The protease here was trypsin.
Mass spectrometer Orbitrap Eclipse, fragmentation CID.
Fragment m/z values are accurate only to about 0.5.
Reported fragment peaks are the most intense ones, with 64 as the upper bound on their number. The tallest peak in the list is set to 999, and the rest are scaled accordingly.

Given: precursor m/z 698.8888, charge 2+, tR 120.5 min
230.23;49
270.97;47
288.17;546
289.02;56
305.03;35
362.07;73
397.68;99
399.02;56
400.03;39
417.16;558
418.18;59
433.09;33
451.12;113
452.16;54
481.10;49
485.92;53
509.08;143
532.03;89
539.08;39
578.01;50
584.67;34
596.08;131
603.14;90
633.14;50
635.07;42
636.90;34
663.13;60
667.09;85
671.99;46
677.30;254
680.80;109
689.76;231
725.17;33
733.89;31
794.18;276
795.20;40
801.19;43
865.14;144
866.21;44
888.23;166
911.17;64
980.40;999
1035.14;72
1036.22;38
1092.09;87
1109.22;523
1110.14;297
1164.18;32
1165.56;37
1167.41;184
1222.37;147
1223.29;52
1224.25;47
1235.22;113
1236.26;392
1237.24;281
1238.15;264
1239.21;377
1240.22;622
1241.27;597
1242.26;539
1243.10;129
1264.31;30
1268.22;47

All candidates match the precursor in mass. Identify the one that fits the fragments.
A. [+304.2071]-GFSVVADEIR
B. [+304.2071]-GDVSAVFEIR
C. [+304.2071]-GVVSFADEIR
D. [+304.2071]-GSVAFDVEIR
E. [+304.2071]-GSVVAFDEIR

A. Matched b and y ions by option: 15 for A, 8 for B, 11 for C, 7 for D and 9 for E.

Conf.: almost certain
Assignments:
- 270.97: y2-17
- 288.17: y2
- 362.07: b1
- 399.02: y3-18
- 417.16: y3
- 418.18: y3 isotope
- 481.10: a2
- 509.08: b2
- 532.03: y4
- 578.01: b3-18
- 596.08: b3
- 603.14: y5
- 667.09: a4
- 677.30: b4-18
- 689.76: precursor-18(2+)
- 794.18: b5
- 795.20: b5 isotope
- 801.19: y7
- 865.14: b6
- 866.21: b6 isotope
- 888.23: y8
- 980.40: b7
- 1109.22: b8
- 1110.14: b8 isotope
- 1222.37: b9
- 1223.29: b9 isotope